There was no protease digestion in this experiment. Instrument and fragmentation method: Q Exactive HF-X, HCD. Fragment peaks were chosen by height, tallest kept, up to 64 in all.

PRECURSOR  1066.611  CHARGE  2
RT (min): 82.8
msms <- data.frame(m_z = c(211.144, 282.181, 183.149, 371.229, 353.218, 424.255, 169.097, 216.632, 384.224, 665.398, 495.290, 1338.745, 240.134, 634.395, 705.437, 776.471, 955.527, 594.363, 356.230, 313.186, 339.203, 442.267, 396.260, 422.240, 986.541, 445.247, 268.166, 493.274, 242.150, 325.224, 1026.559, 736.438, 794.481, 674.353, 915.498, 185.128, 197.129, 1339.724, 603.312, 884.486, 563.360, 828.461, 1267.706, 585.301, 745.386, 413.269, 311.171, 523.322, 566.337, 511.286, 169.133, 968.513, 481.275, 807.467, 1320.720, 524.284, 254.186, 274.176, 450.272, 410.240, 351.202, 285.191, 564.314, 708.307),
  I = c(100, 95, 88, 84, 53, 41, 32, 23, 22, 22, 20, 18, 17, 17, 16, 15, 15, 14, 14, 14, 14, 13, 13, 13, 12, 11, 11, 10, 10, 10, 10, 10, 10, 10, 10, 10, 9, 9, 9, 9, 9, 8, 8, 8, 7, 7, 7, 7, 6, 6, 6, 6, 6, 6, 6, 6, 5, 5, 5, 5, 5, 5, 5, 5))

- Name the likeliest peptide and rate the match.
  1) GLAAAPLAYSAPLAAPLAAAPIAA (99%)

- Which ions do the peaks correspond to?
  274.176 is y3; 371.229 is y4; 442.267 is y5; 794.481 is y9; 242.150 is b3; 313.186 is b4; 384.224 is b5; 481.275 is b6; 594.363 is b7; 665.398 is b8; 828.461 is b9; 915.498 is b10; 986.541 is b11; 1267.706 is b14; 1338.745 is b15; 353.218 is y4-H2O; 968.513 is b11-H2O; 1320.720 is b15-H2O; 285.191 is a4; 356.230 is a5; 240.134 is internal-AAP; 282.181 is internal-APL; 311.171 is internal-AAAP; 424.255 is internal-PLAAA; 445.247 is internal-PLAY; 450.272 is internal-PLAAP; 603.312 is internal-PLAYSA

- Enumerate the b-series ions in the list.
  b3, b4, b5, b6, b7, b8, b9, b10, b11, b14 and b15.

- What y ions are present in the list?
  y3, y4, y5 and y9.

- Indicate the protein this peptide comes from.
  Cuticle protein 16.5 (HERILL_LOCUS5705, A0A7R8UL81), residues 20 to 43.